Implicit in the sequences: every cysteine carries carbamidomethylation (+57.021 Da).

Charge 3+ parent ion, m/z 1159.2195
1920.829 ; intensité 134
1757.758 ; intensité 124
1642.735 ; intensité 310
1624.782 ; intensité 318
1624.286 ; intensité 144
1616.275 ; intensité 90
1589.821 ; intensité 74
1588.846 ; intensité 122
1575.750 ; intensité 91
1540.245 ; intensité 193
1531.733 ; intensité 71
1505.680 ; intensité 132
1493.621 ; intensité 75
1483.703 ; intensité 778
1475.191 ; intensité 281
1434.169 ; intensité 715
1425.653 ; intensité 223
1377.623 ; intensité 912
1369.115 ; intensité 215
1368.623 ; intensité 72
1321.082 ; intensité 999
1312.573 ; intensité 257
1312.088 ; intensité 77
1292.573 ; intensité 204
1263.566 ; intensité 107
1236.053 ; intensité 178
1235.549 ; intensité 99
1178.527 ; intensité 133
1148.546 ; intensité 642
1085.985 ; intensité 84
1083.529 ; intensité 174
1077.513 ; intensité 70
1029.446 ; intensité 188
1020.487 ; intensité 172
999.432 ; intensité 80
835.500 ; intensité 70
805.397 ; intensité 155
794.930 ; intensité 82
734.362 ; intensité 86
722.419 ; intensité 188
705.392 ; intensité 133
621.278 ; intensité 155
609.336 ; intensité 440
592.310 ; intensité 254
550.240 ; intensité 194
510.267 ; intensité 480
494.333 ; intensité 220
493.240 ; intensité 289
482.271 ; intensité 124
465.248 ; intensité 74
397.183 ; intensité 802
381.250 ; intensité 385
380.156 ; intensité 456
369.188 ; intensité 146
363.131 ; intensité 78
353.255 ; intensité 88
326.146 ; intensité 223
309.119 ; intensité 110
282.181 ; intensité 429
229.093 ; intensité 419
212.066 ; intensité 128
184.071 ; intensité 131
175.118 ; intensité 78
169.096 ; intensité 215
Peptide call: NNPAIVIIGNNGQIHYDHQNDGASQALASCQR - 99%
Cleavages seen: 25 of 31
Source protein: Protein ERGIC-53 (LMAN1, P49257)
Stretches of unproven order: G12-Q13, G22-A23, S24-Q25, S29-Q31
Explained peaks: y1 (175.118) | y4 (550.240) | y5 (621.278) | y6 (734.362) | y7 (805.397) | y9 (1020.487) | y11 (1148.546) | y12 (1263.566) | y13 (1377.623) | y14 (1505.680) | y15 (1642.735) | y16 (1757.758) | y17 (1920.829) | y18^2+ (1029.446) | y19^2+ (1085.985) | y21^2+ (1178.527) | y22^2+ (1235.549) | y23^2+ (1292.573) | y24^2+ (1321.082) | y26^2+ (1434.169) | y27^2+ (1483.703) | y28^2+ (1540.245) | y29^2+ (1575.750) | y30^2+ (1624.286) | b2 (229.093) | b3 (326.146) | b4 (397.183) | b5 (510.267) | b6 (609.336) | b7 (722.419) | b8 (835.500) | y24-H2O^2+ (1312.088) | y24-NH3^2+ (1312.573) | y25-H2O^2+ (1368.623) | y25-NH3^2+ (1369.115) | y26-NH3^2+ (1425.653) | y27-NH3^2+ (1475.191) | y28-NH3^2+ (1531.733) | b2-NH3 (212.066) | b3-NH3 (309.119) | b4-NH3 (380.156) | b5-NH3 (493.240) | b6-NH3 (592.310) | b7-NH3 (705.392) | a4 (369.188) | a5 (482.271) | PA internal (169.096) | PAI internal (282.181) | PAIV internal (381.250) | PAIVI internal (494.333) | y22^2+ iso1 (1236.053) | y30^2+ iso1 (1624.782)

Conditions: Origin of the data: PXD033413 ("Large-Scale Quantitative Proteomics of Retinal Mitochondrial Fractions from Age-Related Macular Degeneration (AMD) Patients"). Taxonomy: Homo sapiens. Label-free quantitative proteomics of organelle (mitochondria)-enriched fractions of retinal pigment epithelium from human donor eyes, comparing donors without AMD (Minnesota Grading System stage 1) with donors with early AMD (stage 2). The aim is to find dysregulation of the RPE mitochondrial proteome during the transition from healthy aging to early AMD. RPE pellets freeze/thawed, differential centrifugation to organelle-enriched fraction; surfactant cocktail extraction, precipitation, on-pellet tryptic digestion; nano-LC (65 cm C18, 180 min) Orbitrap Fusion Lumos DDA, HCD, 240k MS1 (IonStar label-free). Recorded for this sample: material: retinal pigment epithelium, organelle-enriched fraction; clinical group: early AMD (Minnesota Grading System stage 2). For digestion, trypsin was used. Data were collected on Orbitrap Fusion Lumos.